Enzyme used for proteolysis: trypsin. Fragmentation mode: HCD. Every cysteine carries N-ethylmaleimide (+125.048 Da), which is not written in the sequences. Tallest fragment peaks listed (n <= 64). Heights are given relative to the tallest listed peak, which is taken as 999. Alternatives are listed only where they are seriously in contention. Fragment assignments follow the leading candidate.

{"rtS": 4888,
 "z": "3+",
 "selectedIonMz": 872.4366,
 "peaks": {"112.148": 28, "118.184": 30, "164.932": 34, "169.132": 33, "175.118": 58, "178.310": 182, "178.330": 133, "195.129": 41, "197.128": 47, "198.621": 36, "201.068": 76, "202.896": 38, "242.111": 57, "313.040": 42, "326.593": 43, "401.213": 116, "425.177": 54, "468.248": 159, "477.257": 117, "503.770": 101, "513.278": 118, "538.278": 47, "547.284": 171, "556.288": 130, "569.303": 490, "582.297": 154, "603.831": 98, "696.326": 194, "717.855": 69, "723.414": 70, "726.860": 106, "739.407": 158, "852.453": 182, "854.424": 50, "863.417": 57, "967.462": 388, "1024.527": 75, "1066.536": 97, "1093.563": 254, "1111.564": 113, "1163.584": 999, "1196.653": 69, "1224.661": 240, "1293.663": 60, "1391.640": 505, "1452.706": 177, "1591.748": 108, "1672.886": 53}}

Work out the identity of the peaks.
ion	m/z
y1 +R	175.12
y3 +PE	401.21
y5 +PA	569.30
y7 +GL	739.41
y8 +C	967.46
y9 +V	1066.54
y10 +P	1163.58
y10++	582.30
y11 +C	1391.64
y11++	696.33
y13 +SL	1591.75
b5	513.28
b7 +PL	723.41
b8 +E	852.45
b9++ +T	477.26
b10 +A	1024.53
b11 +S	1111.56
b11++	556.29
b12 +L	1224.66
b13 +C	1452.71
b13++	726.86
b9-H2O++	468.25
b10-H2O++	503.77
b11-H2O	1093.56
b11-H2O++	547.28
b12-H2O++	603.83
b13-H2O++	717.86
a12	1196.65
int(PV-CO)	169.13
int(PV)	197.13

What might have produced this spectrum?
SRPTAPLETASLCPVCGLPAPER, 99%